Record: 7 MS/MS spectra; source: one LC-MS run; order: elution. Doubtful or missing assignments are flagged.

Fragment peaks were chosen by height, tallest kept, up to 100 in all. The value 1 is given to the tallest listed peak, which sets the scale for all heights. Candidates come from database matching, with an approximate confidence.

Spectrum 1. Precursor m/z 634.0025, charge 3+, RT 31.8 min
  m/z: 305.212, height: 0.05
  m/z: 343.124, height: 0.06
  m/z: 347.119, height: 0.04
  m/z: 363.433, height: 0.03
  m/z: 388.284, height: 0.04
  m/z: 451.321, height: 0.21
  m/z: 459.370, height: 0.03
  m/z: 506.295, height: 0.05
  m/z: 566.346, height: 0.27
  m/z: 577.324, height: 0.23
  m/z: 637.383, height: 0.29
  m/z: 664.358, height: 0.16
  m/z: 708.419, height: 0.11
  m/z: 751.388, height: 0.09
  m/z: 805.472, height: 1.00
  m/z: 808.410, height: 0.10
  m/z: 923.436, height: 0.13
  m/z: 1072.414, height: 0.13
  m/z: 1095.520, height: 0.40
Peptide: [TMTpro]-GSGASSGDTAPAADK[TMTpro]
Confidence: near certain
Calculated mass: 1898.9831 Da | Explained intensity: 90% | Neutral mass: 1898.986 Da
Fragment annotation:
451.321	y1
566.346	y2
637.383	y3
708.419	y4
805.472	y5
577.324	b4
664.358	b5
751.388	b6
808.410	b7
923.436	b8
1095.520	b10
347.119	internal SSGD
305.212	tag ion

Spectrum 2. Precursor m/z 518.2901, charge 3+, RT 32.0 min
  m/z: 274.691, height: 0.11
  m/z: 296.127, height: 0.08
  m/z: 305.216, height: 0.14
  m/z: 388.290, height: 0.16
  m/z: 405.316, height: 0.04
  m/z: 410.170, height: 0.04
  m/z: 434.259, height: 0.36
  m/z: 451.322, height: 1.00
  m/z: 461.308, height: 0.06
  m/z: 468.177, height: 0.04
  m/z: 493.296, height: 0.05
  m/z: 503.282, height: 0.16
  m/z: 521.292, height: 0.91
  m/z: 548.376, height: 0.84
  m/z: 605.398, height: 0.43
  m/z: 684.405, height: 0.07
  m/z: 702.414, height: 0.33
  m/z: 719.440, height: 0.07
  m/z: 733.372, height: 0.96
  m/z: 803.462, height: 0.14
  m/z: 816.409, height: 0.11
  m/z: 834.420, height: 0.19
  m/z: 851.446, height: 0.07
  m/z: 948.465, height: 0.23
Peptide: [TMTpro]-ESPDTNGPK[TMTpro]
Confidence: very likely
Calculated mass: 1551.8390 Da | Explained intensity: 92% | Neutral mass: 1551.848 Da
Fragment annotation:
451.322	y1
548.376	y2
274.691	y2++
605.398	y3
719.440	y4
434.259	b1
521.292	b2
733.372	b4
834.420	b5
948.465	b6
702.414	y4-NH3
803.462	y5-NH3
503.282	b2-H2O
816.409	b5-H2O
493.296	a2
305.216	tag ion

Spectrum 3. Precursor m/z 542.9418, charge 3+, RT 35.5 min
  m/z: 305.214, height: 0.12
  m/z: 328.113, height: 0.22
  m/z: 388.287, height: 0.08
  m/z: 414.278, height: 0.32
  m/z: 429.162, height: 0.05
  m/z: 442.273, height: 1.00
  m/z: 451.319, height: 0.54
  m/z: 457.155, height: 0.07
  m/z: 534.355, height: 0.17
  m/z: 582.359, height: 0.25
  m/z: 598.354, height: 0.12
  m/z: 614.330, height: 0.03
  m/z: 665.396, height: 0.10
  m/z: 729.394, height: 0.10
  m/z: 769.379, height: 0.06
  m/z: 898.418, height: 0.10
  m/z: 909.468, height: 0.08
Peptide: [TMTpro]-HPDDEM[Oxidation]MK[TMTpro]
Confidence: toss-up
Close rivals: [TMTpro]-HPDDEMM[Oxidation]K[TMTpro] - toss-up
The doubt is over which residue is modified.
Neutral mass: 1625.804 Da
Fragment annotation (first sequence):
451.319	y1
582.359	y2
729.394	y3
442.273	b1
769.379	b4
898.418	b5
665.396	y3-CH4SO
909.468	y5-CH4SO
414.278	a1
328.113	internal PDD
457.155	internal PDDE
305.214	tag ion

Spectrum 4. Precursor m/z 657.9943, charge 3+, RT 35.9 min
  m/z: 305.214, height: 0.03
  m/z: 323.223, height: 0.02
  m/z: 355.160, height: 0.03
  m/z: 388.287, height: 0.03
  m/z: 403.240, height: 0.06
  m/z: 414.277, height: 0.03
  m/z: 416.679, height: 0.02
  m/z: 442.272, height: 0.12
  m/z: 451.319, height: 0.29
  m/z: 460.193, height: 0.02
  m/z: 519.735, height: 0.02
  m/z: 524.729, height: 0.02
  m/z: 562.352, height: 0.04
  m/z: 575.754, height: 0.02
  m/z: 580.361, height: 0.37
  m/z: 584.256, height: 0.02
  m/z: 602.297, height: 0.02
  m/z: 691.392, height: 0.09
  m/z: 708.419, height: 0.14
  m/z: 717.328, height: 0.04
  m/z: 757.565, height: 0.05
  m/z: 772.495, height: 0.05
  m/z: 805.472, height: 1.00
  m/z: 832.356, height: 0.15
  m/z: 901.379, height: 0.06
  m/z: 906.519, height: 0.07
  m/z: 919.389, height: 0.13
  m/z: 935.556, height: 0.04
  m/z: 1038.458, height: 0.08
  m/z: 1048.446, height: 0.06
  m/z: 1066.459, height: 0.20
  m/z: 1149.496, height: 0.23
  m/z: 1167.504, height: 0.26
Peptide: [TMTpro]-HC[Carbamidomethyl]DDSFTPQEK[TMTpro]
Confidence: near certain
Calculated mass: 1970.9653 Da | Explained intensity: 94% | Neutral mass: 1970.961 Da
Fragment annotation:
451.319	y1
580.361	y2
708.419	y3
805.472	y4
403.240	y4++
906.519	y5
442.272	b1
602.297	b2
717.328	b3
832.356	b4
416.679	b4++
919.389	b5
460.193	b5++
1066.459	b6
1167.504	b7
584.256	b7++
562.352	y2-H2O
691.392	y3-NH3
901.379	b5-H2O
1048.446	b6-H2O
524.729	b6-H2O++
1149.496	b7-H2O
414.277	a1
1038.458	a6
355.160	internal PQE
305.214	tag ion

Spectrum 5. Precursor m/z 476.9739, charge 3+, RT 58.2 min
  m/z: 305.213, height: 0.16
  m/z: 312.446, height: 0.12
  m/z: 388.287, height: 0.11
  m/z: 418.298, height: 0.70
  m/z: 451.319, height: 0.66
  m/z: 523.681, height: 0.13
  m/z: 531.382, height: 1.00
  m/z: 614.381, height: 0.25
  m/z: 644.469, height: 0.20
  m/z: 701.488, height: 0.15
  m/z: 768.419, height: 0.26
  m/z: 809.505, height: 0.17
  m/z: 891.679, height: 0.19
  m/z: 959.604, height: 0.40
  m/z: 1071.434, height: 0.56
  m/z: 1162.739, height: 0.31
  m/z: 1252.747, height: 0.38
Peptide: [TMTpro]-LILGNYK[TMTpro]
Confidence: near certain
Calculated mass: 1427.8997 Da | Explained intensity: 59% | Neutral mass: 1427.900 Da
Fragment annotation:
451.319	y1
614.381	y2
418.298	b1
531.382	b2
644.469	b3
701.488	b4
768.419	y4-NH3
305.213	tag ion

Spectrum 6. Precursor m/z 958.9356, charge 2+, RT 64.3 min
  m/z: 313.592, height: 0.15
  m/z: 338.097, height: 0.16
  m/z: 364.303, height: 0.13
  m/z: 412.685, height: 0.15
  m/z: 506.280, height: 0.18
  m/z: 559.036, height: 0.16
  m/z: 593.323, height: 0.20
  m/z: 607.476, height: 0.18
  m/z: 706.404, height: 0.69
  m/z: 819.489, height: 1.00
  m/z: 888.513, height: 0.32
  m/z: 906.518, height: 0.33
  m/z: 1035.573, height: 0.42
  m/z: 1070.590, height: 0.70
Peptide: [TMTpro]-NSSLLSFDNEDENE
Confidence: very likely
Calculated mass: 1915.8608 Da | Explained intensity: 62% | Neutral mass: 1915.857 Da
Fragment annotation:
593.323	b3
706.404	b4
819.489	b5
906.518	b6
888.513	b6-H2O
1035.573	b7-H2O

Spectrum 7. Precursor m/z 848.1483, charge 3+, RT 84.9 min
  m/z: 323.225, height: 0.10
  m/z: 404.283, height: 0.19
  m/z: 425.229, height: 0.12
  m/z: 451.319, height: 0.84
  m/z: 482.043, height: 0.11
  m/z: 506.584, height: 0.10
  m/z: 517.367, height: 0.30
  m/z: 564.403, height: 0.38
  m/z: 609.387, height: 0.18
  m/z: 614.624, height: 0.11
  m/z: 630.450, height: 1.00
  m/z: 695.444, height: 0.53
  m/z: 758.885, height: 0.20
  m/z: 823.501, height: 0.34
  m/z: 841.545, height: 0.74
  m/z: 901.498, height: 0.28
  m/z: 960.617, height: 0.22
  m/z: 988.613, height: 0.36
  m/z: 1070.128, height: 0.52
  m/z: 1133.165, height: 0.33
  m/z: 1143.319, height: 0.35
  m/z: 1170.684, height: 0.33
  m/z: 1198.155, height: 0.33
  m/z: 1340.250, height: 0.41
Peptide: [TMTpro]-VILPNFLANGGDGFQMIK[TMTpro]
Confidence: near certain
Calculated mass: 2541.4274 Da | Explained intensity: 59% | Neutral mass: 2541.423 Da
Fragment annotation:
451.319	y1
564.403	y2
695.444	y3
823.501	y4
404.283	b1
517.367	b2
630.450	b3
841.545	b5
988.613	b6
960.617	a6

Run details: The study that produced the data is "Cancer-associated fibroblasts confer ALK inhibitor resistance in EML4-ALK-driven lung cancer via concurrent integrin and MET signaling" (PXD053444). Species sampled: Homo sapiens. The study asks how cancer-associated fibroblasts make EML4-ALK-driven non-small cell lung cancer cells resistant to ALK kinase inhibitors. Cell-type-specific labelling with amino acid precursors (CTAP) was combined with TMTpro 16-plex expression proteomics to compare cancer cells in monoculture and in coculture with fibroblasts, treated with vehicle (DMSO) or an ALK inhibitor, with 4 replicates each. All runs here are high-pH fractions of one multiplexed pool. The sample: run type: fraction series; extract: whole proteome (no phospho-enrichment); tmt channels: vehicle (DMSO) or ALK inhibitor (AL1), monoculture or coculture with fibroblasts, 4 replicates each; fraction: 07. Peptides were generated by digestion with trypsin. Acquisition was done on Q Exactive.